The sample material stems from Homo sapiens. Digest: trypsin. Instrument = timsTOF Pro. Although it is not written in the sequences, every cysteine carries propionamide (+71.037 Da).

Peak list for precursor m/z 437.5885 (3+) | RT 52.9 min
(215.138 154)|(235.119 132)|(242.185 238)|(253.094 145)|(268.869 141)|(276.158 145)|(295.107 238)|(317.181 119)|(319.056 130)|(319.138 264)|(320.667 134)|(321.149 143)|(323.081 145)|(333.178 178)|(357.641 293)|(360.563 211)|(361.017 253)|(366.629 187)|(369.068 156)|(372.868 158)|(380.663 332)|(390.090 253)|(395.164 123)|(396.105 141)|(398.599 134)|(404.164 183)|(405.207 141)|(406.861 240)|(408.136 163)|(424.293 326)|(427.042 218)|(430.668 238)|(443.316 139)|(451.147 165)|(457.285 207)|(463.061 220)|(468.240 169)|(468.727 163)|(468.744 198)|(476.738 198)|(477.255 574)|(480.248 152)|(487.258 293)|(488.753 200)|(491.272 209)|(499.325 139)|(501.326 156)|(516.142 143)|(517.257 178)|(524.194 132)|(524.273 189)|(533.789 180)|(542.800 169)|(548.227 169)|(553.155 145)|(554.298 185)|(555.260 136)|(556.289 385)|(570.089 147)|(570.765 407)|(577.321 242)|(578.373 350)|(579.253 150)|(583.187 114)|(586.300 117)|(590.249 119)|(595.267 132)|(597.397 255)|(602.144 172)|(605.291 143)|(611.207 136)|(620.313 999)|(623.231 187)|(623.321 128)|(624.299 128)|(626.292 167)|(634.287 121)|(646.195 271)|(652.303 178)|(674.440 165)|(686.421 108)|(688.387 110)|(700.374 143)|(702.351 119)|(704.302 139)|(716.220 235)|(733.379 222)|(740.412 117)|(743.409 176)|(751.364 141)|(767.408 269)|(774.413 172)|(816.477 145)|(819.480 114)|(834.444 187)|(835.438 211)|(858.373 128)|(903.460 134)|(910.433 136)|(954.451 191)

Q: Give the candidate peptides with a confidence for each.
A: LLLHTICLGEK
Confidence: 99%
Not ruled out: none in contention

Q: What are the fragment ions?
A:
mz,ion
276.158,y2 +EK
333.178,y3 +G
620.313,y5 +CL
834.444,y7 +TI
542.800,y9^2 +LH
578.373,b5
477.255,y8-H2O^2
533.789,y9-H2O^2

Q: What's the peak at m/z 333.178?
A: The signal at m/z 333.178 is annotated y3: the last 3 residues (GEK), charge 1+.

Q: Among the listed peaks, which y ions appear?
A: y2, y3, y5, y7 and y9.